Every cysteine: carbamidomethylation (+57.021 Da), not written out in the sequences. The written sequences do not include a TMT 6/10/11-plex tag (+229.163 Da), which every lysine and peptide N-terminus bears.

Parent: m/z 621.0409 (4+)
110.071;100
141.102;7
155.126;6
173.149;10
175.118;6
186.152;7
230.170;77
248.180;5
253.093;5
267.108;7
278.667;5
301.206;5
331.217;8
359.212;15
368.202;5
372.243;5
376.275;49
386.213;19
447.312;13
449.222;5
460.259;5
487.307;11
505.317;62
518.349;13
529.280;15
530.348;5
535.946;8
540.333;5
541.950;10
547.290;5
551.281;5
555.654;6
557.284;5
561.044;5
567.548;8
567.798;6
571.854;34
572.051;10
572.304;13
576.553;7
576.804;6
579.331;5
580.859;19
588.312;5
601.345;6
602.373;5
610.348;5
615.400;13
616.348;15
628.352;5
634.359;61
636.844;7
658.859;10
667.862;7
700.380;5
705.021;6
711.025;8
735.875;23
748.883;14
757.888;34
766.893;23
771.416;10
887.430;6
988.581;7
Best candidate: ETSVS(ph)KEDT(ph)DHEEK
Estimated confidence: uncertain
Other contenders: ETS(ph)VS(ph)KEDTDHEEK (outside chance); ETS(ph)VSKEDT(ph)DHEEK (outside chance)
Protein match: PC4 and SFRS1-interacting protein (PSIP1, O75475) | Residues: 114-127 | Neutral mass: 2480.134 Da
Labelled peaks (best match): 110.071 [Imm-H], 230.170 [whole tag], 253.093 [internal DH], 267.108 [internal HE], 331.217 [a1], 359.212 [b1], 376.275 [y1], 386.213 [y4 2+], 460.259 [b2], 487.307 [y2-H2O], 505.317 [y2], 529.280 [b3-H2O], 547.290 [b3], 576.804 [b6-H2O 2+], 601.345 [b7-H3PO4 2+], 616.348 [y3-H2O], 628.352 [b4-H2O], 634.359 [y3], 658.859 [b8-H3PO4 2+], 771.416 [y4]

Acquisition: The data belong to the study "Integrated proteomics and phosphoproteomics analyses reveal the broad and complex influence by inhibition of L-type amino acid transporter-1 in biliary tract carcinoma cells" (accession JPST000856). Biological source: Homo sapiens. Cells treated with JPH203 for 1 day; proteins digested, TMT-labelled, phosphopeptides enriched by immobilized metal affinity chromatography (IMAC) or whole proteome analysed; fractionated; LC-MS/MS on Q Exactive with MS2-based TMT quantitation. The sample: strain: HuCCT1; material: biliary tract cancer cells; extract: IMAC phosphopeptide enrichment. Cleaved with trypsin. What were the spectra measured on? Q Exactive.